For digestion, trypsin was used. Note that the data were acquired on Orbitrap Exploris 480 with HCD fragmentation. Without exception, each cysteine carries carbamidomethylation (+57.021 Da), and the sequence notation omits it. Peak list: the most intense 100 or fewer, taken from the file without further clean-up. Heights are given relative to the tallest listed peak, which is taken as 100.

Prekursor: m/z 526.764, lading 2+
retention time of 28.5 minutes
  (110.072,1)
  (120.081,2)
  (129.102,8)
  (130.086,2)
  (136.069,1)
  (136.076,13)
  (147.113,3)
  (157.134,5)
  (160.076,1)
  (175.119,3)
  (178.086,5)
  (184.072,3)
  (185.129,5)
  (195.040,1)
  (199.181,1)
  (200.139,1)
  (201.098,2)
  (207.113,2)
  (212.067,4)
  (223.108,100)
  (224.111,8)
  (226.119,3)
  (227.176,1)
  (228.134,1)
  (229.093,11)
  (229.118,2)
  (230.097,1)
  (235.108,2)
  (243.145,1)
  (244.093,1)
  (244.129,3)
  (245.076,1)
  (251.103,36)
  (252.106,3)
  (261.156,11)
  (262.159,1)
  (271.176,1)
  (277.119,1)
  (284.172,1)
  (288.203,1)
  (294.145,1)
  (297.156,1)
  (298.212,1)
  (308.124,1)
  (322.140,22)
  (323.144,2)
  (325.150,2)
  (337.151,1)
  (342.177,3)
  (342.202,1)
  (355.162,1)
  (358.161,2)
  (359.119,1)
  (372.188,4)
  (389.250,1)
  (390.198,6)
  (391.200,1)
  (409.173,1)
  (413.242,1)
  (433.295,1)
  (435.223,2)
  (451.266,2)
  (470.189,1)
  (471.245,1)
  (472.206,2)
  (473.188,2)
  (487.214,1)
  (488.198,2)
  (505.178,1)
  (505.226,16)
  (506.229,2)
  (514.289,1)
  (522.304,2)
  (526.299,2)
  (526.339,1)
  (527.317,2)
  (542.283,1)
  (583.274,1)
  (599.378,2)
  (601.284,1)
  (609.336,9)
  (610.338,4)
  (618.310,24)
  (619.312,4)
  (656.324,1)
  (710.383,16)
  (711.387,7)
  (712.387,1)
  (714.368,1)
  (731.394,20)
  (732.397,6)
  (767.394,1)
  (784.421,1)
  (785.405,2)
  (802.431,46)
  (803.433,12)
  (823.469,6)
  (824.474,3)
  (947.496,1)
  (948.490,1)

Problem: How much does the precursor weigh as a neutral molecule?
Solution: It comes to 1051.513 Da, via (m/z − 1.00728) × 2.

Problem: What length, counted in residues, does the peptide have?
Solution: Number of residues: 9.

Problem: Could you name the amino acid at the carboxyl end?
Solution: The residue is lysine (K).

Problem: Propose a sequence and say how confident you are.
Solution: {"SYALLDENK": "99%"}

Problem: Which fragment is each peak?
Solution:
223.108,a2
802.431,y7
251.103,b2
618.310,y5
322.140,b3
731.394,y6
505.226,y4
136.076,imm. Y
803.433,y7 isotope
261.156,y2
129.102,y1-H2O
224.111,a2 isotope
390.198,y3
732.397,y6 isotope
185.129,int AL
157.134,int AL-CO
372.188,y3-H2O
619.312,y5 isotope
147.113,y1
244.129,y2-NH3
252.106,b2 isotope
506.229,y4 isotope
472.206,int LDEN
323.144,b3 isotope
229.118,int LD
785.405,y7-NH3
358.161,int LDE
235.108,int YA
207.113,int YA-CO
130.086,y1-NH3
488.198,y4-NH3
435.223,b4
227.176,int LL
601.284,y5-NH3
245.076,int DE
413.242,int ALLD
298.212,int ALL
199.181,int LL-CO
784.421,y7-H2O
359.119,int DEN
243.145,y2-H2O
714.368,y6-NH3
342.202,int LLD
294.145,a3
244.093,int EN
262.159,y2 isotope
471.245,int LLDE
391.200,y3 isotope
487.214,y4-H2O